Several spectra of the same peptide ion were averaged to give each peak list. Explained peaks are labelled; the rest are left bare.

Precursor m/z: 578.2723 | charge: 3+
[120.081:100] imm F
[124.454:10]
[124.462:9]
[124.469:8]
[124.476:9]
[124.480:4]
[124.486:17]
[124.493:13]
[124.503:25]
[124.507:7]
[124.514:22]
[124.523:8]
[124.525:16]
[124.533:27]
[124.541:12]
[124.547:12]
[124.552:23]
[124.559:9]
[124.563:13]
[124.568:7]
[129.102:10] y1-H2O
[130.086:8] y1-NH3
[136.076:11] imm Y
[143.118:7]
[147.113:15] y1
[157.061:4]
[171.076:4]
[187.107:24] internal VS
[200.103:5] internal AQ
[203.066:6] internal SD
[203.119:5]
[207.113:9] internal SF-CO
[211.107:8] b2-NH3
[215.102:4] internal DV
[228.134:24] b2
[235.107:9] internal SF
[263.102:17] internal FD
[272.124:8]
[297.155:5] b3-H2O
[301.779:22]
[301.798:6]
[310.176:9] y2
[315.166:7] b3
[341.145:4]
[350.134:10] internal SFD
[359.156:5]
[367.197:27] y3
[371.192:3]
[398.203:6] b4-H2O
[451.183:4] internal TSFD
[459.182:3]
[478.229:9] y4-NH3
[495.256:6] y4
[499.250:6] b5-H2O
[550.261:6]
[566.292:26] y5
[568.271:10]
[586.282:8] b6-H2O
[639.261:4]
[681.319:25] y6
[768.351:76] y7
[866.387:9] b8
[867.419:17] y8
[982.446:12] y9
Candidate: VQSTTSFDVSDAQGYK (0.99)
Modified residues: none; Monoisotopic mass: 1731.7952 Da; Explained intensity: 60%

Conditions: The analysed material came from Escherichia coli. Tandem mass spectra were obtained by HCD.